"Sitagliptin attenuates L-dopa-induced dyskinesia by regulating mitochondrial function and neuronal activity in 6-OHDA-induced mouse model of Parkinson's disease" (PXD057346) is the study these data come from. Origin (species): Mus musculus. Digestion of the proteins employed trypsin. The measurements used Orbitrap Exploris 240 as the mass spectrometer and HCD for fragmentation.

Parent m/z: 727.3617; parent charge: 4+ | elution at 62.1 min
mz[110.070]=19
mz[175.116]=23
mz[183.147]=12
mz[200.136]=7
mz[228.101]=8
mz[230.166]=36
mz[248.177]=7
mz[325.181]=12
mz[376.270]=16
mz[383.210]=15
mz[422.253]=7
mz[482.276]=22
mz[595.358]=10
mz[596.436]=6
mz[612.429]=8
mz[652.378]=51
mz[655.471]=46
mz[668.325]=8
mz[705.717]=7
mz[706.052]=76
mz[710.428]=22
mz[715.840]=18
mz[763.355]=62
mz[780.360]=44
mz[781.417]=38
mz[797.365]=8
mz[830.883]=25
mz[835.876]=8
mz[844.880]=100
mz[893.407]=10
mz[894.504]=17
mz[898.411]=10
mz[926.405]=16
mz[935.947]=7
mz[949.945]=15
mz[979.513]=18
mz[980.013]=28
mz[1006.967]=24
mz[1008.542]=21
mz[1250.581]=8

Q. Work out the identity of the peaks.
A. 175.116 y1, 383.210 y3, 482.276 y4, 595.358 y5, 652.378 y6, 781.417 y7, 894.504 y8, 1008.542 y9, 763.355 b5, 715.840 b11++, 780.360 b12++, 844.880 b13++, 893.407 b14++, 949.945 b15++, 1006.967 b16++, 835.876 b13-H2O++, 325.181 int PLN, 668.325 int PSRTPE, 110.070 imm. H, 230.166 intact tag

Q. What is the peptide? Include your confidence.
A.
- [TMT6plex]-ETTSDPSRTPEEEPLNLEGLVAHR (secure, 99%)

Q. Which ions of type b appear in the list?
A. b5, b11, b12, b13, b14, b15 and b16.

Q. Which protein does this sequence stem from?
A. Tensin-1 (Tns1, E9Q0S6), residues 1007 to 1030.

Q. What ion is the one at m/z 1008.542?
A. Peak at m/z 1008.542, assigned y9: the last 9 residues (NLEGLVAHR), charge 1+.